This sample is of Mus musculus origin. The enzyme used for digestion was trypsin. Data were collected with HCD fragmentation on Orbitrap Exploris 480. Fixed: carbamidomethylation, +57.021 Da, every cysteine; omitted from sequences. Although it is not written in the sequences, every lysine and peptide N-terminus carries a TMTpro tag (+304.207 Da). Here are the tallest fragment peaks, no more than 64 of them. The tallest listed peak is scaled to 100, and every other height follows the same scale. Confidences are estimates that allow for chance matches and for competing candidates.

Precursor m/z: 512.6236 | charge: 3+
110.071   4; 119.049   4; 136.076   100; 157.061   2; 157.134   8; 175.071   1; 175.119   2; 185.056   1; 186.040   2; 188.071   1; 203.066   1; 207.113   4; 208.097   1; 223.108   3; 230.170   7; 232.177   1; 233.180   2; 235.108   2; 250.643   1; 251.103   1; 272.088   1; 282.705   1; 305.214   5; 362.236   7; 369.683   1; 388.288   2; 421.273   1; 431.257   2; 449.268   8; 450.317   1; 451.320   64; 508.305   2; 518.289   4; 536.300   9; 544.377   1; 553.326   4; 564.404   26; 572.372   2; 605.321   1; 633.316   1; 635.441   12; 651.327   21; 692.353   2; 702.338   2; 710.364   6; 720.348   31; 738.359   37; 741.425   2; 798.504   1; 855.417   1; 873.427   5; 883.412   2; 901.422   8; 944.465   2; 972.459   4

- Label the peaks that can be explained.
  y1: 451.320
y2: 564.404
y2++: 282.705
y3: 635.441
y4: 798.504
b1: 362.236
b2: 449.268
b3: 536.300
b4: 651.327
b5: 738.359
b6: 901.422
b7: 972.459
b2-H2O: 431.257
b3-H2O: 518.289
b4-H2O: 633.316
b5-H2O: 720.348
b6-H2O: 883.412
a2: 421.273
a3: 508.305
a5: 710.364
a6: 873.427
a7: 944.465
int(SS-H2O): 157.061
int(SS): 175.071
int(SN(deam)-H2O): 185.056
int(SN(deam)): 203.066
int(YA-CO): 207.113
int(SY-CO): 223.108
int(YA): 235.108
int(SY): 251.103
Imm-Y: 136.076
whole tag: 305.214

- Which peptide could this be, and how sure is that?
  GSSN(deam)SYAIK
Confidence in the match: confident

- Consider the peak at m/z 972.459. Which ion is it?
  At m/z 972.459 the ion is b7, which denotes the first 7 residues (GSSNSYA), charge 1+.